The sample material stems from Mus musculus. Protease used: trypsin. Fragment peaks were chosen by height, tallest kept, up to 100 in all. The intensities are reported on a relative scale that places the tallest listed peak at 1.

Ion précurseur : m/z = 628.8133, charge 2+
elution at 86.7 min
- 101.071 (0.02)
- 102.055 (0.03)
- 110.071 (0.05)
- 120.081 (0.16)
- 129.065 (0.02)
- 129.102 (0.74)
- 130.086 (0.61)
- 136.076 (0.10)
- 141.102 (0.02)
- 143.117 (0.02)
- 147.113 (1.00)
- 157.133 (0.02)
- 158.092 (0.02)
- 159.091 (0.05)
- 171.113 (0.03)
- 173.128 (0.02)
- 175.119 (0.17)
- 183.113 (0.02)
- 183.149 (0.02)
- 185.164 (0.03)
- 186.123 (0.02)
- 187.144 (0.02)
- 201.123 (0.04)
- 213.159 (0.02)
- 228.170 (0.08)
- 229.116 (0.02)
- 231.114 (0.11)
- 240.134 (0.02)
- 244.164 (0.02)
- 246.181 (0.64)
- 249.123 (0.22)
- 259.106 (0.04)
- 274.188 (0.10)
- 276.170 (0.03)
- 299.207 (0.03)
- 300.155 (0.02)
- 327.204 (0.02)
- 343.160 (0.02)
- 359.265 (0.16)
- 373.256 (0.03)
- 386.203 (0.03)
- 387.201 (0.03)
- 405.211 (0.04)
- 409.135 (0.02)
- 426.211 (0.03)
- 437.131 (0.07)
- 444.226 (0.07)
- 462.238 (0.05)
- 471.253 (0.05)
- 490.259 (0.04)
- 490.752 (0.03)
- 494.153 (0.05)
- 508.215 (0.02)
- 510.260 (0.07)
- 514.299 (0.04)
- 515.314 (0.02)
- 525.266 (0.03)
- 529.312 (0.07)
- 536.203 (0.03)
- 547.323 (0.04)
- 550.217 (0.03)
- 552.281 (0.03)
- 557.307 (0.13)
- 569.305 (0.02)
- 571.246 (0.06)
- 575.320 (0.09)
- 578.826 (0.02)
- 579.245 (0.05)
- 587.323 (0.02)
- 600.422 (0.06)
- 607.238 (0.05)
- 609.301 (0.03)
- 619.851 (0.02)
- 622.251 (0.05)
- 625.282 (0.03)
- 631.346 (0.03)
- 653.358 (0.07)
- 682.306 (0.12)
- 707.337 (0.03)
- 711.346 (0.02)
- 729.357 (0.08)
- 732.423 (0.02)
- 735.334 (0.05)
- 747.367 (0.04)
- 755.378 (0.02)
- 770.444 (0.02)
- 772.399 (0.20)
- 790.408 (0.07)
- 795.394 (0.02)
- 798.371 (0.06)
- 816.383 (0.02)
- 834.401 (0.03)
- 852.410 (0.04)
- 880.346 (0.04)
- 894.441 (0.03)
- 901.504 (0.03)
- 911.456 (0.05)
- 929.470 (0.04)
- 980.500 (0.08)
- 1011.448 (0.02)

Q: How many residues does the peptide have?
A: 11 residues.

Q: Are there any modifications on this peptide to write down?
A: Yes, it has trioxidation on C8.

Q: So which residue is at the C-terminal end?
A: Lysine (K)

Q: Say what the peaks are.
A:
147.113 y1 +K
246.181 y2 +V
359.265 y3 +L
510.260 y4 +C[Trioxidation]
625.282 y5 +D
682.306 y6 +G
795.394 y7 +L
852.410 y8 +G
980.500 y9 +K
490.752 y9 2+
405.211 b3 +EFK
462.238 b4 +G
575.320 b5 +L
747.367 b7 +GD
1011.448 b9 +C[Trioxidation]L
129.102 y1-H2O
130.086 y1-NH3
228.170 y2-H2O
834.401 y8-H2O
259.106 b2-H2O
387.201 b3-H2O
444.226 b4-H2O
557.307 b5-H2O
729.357 b7-H2O
880.346 b8-H2O
102.055 a1
249.123 a2
547.323 a5
143.117 GL-CO internal
171.113 GL internal
185.164 LV-CO internal
186.123 KG internal
213.159 LV internal
276.170 FK internal
299.207 KGL internal
343.160 GLGD internal
437.131 LGDC[Trioxidation] internal
120.081 Imm-F

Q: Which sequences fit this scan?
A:
1) EFKGLGDC[Trioxidation]LVK | 90%